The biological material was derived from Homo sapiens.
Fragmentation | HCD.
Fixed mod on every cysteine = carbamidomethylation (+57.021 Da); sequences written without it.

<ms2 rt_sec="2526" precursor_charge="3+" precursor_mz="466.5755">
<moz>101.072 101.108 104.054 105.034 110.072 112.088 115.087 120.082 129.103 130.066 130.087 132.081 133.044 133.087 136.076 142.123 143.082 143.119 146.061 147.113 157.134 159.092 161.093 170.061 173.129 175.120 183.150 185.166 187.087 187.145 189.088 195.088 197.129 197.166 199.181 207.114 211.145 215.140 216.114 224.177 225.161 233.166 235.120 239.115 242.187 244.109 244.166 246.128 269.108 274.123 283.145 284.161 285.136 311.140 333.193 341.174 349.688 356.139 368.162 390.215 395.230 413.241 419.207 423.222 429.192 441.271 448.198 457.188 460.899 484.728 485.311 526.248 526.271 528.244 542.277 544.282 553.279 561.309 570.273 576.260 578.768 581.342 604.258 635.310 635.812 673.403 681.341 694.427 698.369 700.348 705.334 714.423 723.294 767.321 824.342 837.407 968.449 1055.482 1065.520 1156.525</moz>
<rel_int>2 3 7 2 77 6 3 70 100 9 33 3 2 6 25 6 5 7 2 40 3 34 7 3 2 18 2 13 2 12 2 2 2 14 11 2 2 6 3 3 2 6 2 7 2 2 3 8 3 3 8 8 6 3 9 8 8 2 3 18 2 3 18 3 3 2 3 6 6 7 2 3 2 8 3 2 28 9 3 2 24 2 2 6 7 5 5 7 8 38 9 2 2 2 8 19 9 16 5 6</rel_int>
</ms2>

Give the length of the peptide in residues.
A total of 11 residues.

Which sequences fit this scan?
KLTSMHFYGWK - 99%

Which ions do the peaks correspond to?
129.10 [y1-H2O] | 110.07 [imm. H] | 120.08 [imm. F] | 147.11 [y1] | 700.35 [y5] | 159.09 [imm. W] | 130.09 [y1-NH3] | 553.28 [y4] | 136.08 [imm. Y] | 578.77 [y9++] | 837.41 [y6] | 390.22 [y3] | 419.21 [y6++] | 1055.48 [y8] | 187.15 [internal-LT-CO] | 561.31 [b5] | 333.19 [y2] | 968.45 [y7] | 698.37 [b6] | 528.24 [y8++] | 349.69 [b6++] | 341.17 [b6-NH3++] | 283.15 [internal-FY-CO] | 104.05 [imm. M] | 484.73 [y7++] | 635.81 [y10++ M+1] | 161.09 [internal-TS-CO] | 215.14 [internal-LT] | 635.31 [y10++] | 460.90 [precursor-NH3+++] | 1156.53 [y9] | 457.19 [internal-TSMH] | 285.14 [internal-HF] | 681.34 [b6-NH3] | 1065.52 [b9] | 311.14 [internal-FY] | 368.16 [internal-FYG] | 413.24 [b4-NH3] | 224.18 [b2-H2O] | 423.22 [b7++] | 101.11 [a1] | 216.11 [internal-GW-CO] | 269.11 [internal-MH] | 448.20 [internal-HFY] | 356.14 [internal-SMH] | 544.28 [b5-NH3] | 244.11 [internal-GW] | 197.13 [internal-LT-H2O] | 225.16 [b2-NH3] | 189.09 [internal-TS] | 242.19 [b2]

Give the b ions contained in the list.
b2, b5, b6, b7 and b9.

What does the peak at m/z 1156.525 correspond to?
The peak at m/z 1156.525 is assigned to y9, which represents the last 9 residues (TSMHFYGWK), charge 1+.

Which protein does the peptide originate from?
Ribonucleoside-diphosphate reductase large subunit (RRM1, P23921), residues 719 to 729.

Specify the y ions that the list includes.
y1, y2, y3, y4, y5, y6, y7, y8, y9 and y10.